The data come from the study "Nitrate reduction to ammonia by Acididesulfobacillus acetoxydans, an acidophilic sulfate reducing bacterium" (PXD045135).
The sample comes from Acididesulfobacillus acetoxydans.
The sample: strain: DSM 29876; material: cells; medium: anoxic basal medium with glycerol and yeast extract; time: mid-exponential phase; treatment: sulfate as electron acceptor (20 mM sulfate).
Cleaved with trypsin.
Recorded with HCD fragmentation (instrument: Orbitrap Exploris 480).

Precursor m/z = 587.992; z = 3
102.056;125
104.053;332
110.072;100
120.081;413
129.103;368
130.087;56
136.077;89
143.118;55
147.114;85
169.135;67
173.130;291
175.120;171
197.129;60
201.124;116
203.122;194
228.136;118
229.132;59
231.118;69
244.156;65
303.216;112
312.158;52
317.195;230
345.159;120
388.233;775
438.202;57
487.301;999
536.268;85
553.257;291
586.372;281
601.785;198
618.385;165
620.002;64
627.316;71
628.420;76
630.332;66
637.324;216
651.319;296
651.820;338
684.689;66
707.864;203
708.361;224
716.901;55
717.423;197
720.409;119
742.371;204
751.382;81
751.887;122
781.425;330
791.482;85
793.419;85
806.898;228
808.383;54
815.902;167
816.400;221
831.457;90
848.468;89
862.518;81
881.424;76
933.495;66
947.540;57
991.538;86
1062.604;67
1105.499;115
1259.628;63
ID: TVEIREIQDFLDKR (probable, 90%)
Modifications: none
Calculated monoisotopic mass: 1760.9421 Da
Explained intensity: 17%
Bonds covered: 5 of 13
From protein: Uncharacterized protein (DEACI_0532, A0A8S0X3Q8)
Species: Acididesulfobacillus acetoxydans
Observed mass: 1760.954 Da
Ion assignments: 102.056 imm E | 120.081 imm F | 173.130 a2 | 175.120 y1 | 201.124 b2 | 303.216 y2 | 312.158 b3-H2O | 716.901 y11 2+ | 781.425 y12 2+ | 793.419 y6
Another precursor seems to contribute: MVNIAMHGHNPVLSEMVVAAAR, charge 4, m/z 587.56; its peaks: 231.118 b2 | 317.195 y3 | 345.159 b3 | 388.233 y4 | 487.301 y5 | 586.372 y6